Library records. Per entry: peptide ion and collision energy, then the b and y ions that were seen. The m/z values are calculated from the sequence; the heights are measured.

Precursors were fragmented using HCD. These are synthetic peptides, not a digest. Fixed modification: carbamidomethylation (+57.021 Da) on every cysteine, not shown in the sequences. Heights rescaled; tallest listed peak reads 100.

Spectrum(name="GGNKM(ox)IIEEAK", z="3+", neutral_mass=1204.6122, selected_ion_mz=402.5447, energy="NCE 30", mass_to_charge=np.array([115.050,147.113,179.098,218.150,252.615,295.163,309.157,347.193,351.705,357.188,476.235,504.223,546.292,589.319,617.308,702.403,849.439]), intensity=np.array([21,35,2,66,14,37,3,19,4,27,100,31,8,77,26,22,4]), annotation=["b2","y1","b4²⁺","y2","b5²⁺","y5²⁺","b6²⁺","y3","y6²⁺","b4","y4","b5","y9²⁺","y5","b6","y6","y7"])

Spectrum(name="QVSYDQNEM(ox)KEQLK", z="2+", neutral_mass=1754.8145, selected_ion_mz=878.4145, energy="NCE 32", mass_to_charge=np.array([147.113,228.134,260.197,315.166,388.255,517.298,582.290,593.257,639.803,645.393,721.335,764.851,792.428,814.385,921.471,1035.514,1163.573,1278.599,1368.574,1441.663,1496.632,1528.695]), intensity=np.array([89,100,71,37,42,66,17,16,33,53,20,79,39,38,14,54,41,55,21,17,14,82]), annotation=["y1","b2","y2","b3","y3","y4","y9²⁺","b5","y10²⁺","y5","y11²⁺","y12²⁺","y6","y13²⁺","y7","y8","y9","y10","b11","y11","b12","y12"])

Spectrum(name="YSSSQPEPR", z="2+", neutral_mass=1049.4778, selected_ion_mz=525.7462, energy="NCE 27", mass_to_charge=np.array([251.103,272.172,313.666,338.135,400.698,401.214,425.167,444.215,498.267,553.225,626.326,713.358,779.321,800.390,887.422]), intensity=np.array([29,22,2,2,3,3,2,2,100,11,13,18,2,51,24]), annotation=["b2","y2","y5²⁺","b3","y7²⁺","y3","b4","y8²⁺","y4","b5","y5","y6","b7","y7","y8"])

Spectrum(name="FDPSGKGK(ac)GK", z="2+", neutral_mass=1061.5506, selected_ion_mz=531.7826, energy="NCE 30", mass_to_charge=np.array([263.103,352.208,400.735,431.261,458.248,616.378,703.410,800.462]), intensity=np.array([7,2,100,2,7,4,5,14]), annotation=["b2","y7²⁺","y8²⁺","y4","y9²⁺","y6","y7","y8"])

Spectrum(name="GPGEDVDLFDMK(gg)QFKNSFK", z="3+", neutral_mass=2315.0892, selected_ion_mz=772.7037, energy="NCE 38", mass_to_charge=np.array([147.113,155.081,212.103,294.181,341.146,381.213,456.173,495.256,570.812,623.351,693.845,767.380,770.420,823.922,898.478,1140.616,1271.656,1386.683,1533.752]), intensity=np.array([64,100,63,34,33,34,15,60,7,55,7,15,57,8,37,28,17,29,14]), annotation=["y1","b2","b3","y2","b4","y3","b5","y4","y8²⁺","y5","y10²⁺","y11²⁺","y6","y12²⁺","y7","y8","y9","y10","y11"])

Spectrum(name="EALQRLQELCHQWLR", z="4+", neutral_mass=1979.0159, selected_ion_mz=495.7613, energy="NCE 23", mass_to_charge=np.array([175.119,201.087,370.204,423.877,450.219,461.571,474.282,506.761,513.605,556.291,571.282,593.986,602.341,617.665,635.311,691.854,739.400]), intensity=np.array([1,4,1,1,7,2,2,12,100,95,32,39,2,5,14,7,1]), annotation=["y1","b2","y5²⁺","y9³⁺","y6²⁺","y10³⁺","y3","y7²⁺","y11³⁺","y12³⁺","y8²⁺","y13³⁺","y4","y14³⁺","y9²⁺","y10²⁺","y5"])

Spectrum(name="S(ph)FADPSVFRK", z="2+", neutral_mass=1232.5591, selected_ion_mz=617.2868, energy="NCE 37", mass_to_charge=np.array([147.113,303.214,315.074,367.221,386.111,424.735,450.282,549.351,636.383,733.436,848.462,919.500,1066.568]), intensity=np.array([2,2,4,16,4,1,5,4,11,100,13,6,1]), annotation=["y1","y2","b2","y6²⁺","b3","y7²⁺","y3","y4","y5","y6","y7","y8","y9"])

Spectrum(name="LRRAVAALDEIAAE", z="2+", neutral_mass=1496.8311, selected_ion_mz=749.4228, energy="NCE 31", mass_to_charge=np.array([148.060,219.098,290.135,369.740,426.282,483.796,532.261,548.317,604.859,640.378,675.896,692.881,966.584,1095.627,1208.711,1228.653,1279.748]), intensity=np.array([7,8,3,2,4,100,1,56,23,37,25,2,6,1,1,2,2]), annotation=["y1","y2","y3","b7²⁺","b8²⁺","b9²⁺","y5","b10²⁺","b11²⁺","b12²⁺","b13²⁺","y13²⁺","b9","b10","b11","y12","b12"])

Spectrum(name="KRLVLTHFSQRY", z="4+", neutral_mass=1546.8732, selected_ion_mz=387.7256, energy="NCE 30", mass_to_charge=np.array([182.081,350.674,351.182,419.204,424.777,466.241,469.728,473.933,526.270,553.273,575.804,632.346,700.341,711.488,837.400,938.448]), intensity=np.array([13,14,6,54,21,22,34,21,43,100,7,6,58,3,10,3]), annotation=["y1","y5²⁺","y8³⁺","y6²⁺","b7²⁺","y3","y7²⁺","y11³⁺","y8²⁺","y4","y9²⁺","y10²⁺","y5","b6","y6","y7"])

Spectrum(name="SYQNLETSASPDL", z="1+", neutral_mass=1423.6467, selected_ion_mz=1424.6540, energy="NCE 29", mass_to_charge=np.array([247.129,251.103,344.182,379.161,431.214,493.204,502.251,606.288,690.330,735.331,819.373,836.378,923.411,994.448,1081.480]), intensity=np.array([3,9,100,17,34,48,7,94,45,50,31,34,24,31,42]), annotation=["y2","b2","y3","b3","y4","b4","y5","b5","y7","b6","y8","b7","b8","b9","b10"])

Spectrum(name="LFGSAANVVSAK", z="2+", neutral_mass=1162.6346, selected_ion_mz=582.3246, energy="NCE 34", mass_to_charge=np.array([147.113,218.150,261.160,305.182,318.181,404.250,503.319,617.362,688.399,759.436,846.468,903.489,1050.558]), intensity=np.array([9,5,27,27,8,26,9,15,22,20,18,100,18]), annotation=["y1","y2","b2","y3","b3","y4","y5","y6","y7","y8","y9","y10","y11"])

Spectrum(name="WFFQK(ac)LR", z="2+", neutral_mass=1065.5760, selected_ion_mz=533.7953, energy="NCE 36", mass_to_charge=np.array([175.119,288.203,334.155,367.221,458.309,481.223,586.367,733.436,880.504]), intensity=np.array([15,7,8,1,15,1,32,100,56]), annotation=["y1","y2","b2","y5²⁺","y3","b3","y4","y5","y6"])

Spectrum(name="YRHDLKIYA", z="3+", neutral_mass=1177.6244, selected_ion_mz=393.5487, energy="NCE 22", mass_to_charge=np.array([229.119,253.118,286.632,320.172,343.174,361.708,407.222,430.237,457.231,463.764,494.297,508.288,545.296,572.258,607.381,685.342,722.408,813.437]), intensity=np.array([46,33,65,10,12,4,51,14,15,77,22,9,100,21,24,22,13,12]), annotation=["b3²⁺","y2","b4²⁺","b2","b5²⁺","y6²⁺","b6²⁺","y7²⁺","b3","b7²⁺","y4","y8²⁺","b8²⁺","b4","y5","b5","y6","b6"])